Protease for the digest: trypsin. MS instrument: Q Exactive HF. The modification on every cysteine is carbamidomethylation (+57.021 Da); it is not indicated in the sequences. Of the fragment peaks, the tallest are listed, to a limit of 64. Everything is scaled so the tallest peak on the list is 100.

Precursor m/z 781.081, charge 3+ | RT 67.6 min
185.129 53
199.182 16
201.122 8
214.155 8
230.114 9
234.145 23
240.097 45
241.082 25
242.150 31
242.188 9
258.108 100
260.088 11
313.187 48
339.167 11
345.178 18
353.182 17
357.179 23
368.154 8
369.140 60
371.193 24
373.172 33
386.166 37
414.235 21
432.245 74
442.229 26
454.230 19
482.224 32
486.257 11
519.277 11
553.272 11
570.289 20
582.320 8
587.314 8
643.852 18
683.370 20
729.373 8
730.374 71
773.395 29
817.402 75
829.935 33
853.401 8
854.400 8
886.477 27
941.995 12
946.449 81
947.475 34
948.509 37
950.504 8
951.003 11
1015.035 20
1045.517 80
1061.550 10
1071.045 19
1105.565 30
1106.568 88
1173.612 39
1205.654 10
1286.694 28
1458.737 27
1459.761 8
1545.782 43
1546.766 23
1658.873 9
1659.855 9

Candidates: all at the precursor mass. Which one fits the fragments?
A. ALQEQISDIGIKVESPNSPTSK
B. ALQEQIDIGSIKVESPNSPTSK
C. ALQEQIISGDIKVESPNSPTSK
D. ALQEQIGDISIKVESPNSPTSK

Candidate C. b and y ion matches: 21 for A, 21 for B, 24 for C and 21 for D.

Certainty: 99%
Explained peaks: y2 (234.145) | y4 (432.245) | y5 (519.277) | y7 (730.374) | y8 (817.402) | y9 (946.449) | y10 (1045.517) | y11 (1173.612) | y11 2+ (587.314) | y12 (1286.694) | y12 2+ (643.852) | y14 (1458.737) | y15 (1545.782) | y15 2+ (773.395) | y16 (1658.873) | y16 2+ (829.935) | y17 2+ (886.477) | y18 2+ (950.504) | y19 2+ (1015.035) | b2 (185.129) | b3 (313.187) | b4 (442.229) | b5 (570.289) | b6 (683.370) | y4-H2O (414.235) | y7-NH3 2+ (357.179) | y18-NH3 2+ (941.995) | int(IS) (201.122) | int(LQ-CO) (214.155) | int(QE-CO) (230.114) | int(QE-H2O) (240.097) | int(LQ) (242.150) | int(IK) (242.188) | int(QE) (258.108) | int(SGD) (260.088) | int(LQE-H2O) (353.182) | int(QEQ-H2O) (368.154) | int(LQE) (371.193) | int(ISGD) (373.172) | int(QEQ) (386.166) | y18 2+ 13C (951.003)